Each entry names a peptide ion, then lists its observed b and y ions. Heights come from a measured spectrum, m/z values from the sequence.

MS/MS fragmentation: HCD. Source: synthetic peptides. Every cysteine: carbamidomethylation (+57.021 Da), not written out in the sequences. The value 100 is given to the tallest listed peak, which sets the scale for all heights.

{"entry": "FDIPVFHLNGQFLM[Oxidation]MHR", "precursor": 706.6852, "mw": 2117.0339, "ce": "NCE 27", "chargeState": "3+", "mz_values": [175.119,263.103,312.178,376.187,425.707,443.218,590.254,700.340,703.338,773.874,823.408,850.406,871.935,928.477,978.465,985.990,1035.486,1149.529,1262.613], "intensity_values": [6,32,1,7,1,1,4,7,5,7,8,4,100,9,2,5,4,2,2], "annotation": ["y1","b2","y2","b3","y6++","y3","y4","y11++","y5","y12++","y13++","y6","y14++","y15++","y7","y16++","y8","y9","y10"]}

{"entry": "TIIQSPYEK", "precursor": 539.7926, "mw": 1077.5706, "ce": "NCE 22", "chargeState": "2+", "mz_values": [147.113,215.139,276.155,328.223,432.727,456.282,489.269,536.271,543.314,623.304,751.362,864.446,932.472], "intensity_values": [5,92,1,15,62,6,3,9,2,30,36,100,1], "annotation": ["y1","b2","y2","b3","y7++","b4","y8++","y4","b5","y5","y6","y7","b8"]}

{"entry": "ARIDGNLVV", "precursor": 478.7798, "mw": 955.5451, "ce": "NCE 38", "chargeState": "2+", "mz_values": [118.086,217.155,228.146,314.164,341.230,370.706,456.257,513.278,627.321,740.405,839.473], "intensity_values": [8,6,2,1,1,1,16,6,100,40,2], "annotation": ["y1","y2","b2","b6++","b3","b7++","b4","b5","b6","b7","b8"]}

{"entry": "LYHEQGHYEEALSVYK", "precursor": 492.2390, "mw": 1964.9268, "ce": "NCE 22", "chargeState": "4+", "mz_values": [147.113,205.126,248.642,305.184,310.176,386.505,409.245,414.214,429.519,453.198,496.277,514.733,519.904,563.934,579.254,609.361,618.288,643.775,679.294,735.836,779.352], "intensity_values": [3,1,9,6,13,1,10,1,5,3,64,1,2,2,7,9,7,40,100,7,2], "annotation": ["y1","y3++","y4++","y5++","y2","b9+++","y3","b3","b10+++","b11+++","y4","b8++","b13+++","y14+++","b9++","y5","y15+++","b10++","b11++","b12++","b13++"]}

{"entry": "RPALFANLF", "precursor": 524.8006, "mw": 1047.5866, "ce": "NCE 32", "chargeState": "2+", "mz_values": [166.086,279.170,293.179,328.698,385.719,438.282,442.261,585.351,656.388,770.431,883.515], "intensity_values": [30,22,4,4,3,14,5,22,26,100,18], "annotation": ["y1","y2","b5++","b6++","b7++","b4","b8++","b5","b6","b7","b8"]}

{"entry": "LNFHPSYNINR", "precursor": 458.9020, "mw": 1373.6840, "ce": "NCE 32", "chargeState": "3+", "mz_values": [175.119,228.134,289.162,402.246,432.222,500.752,512.262,516.289,631.307,679.352,696.346,766.384,863.437,1000.496], "intensity_values": [8,5,9,9,7,10,3,11,11,8,1,13,100,4], "annotation": ["y1","b2","y2","y3","y7++","y8++","b4","y4","y10++","y5","b6","y6","y7","y8"]}

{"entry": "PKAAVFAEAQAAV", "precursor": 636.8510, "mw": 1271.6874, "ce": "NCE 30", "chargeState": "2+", "mz_values": [118.086,189.123,226.155,260.160,297.192,368.229,407.727,443.245,467.298,507.274,542.793,578.311,614.366,685.403,814.446,885.483,1013.541,1084.579,1155.616], "intensity_values": [57,100,24,21,7,16,11,29,51,81,47,17,26,31,36,35,43,49,20], "annotation": ["y1","y2","b2","y3","b3","b4","b8++","b9++","b5","b10++","b11++","b12++","b6","b7","b8","b9","b10","b11","b12"]}

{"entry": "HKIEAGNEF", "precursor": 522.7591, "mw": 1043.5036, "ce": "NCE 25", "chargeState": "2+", "mz_values": [166.086,266.161,295.129,375.698,379.245,440.220,508.288,537.230,579.325,636.346,750.389,779.357,879.432,907.452], "intensity_values": [27,7,10,8,5,100,8,4,9,10,25,4,23,5], "annotation": ["y1","b2","y2","b7++","b3","b8++","b4","y5","b5","b6","b7","y7","b8","y8"]}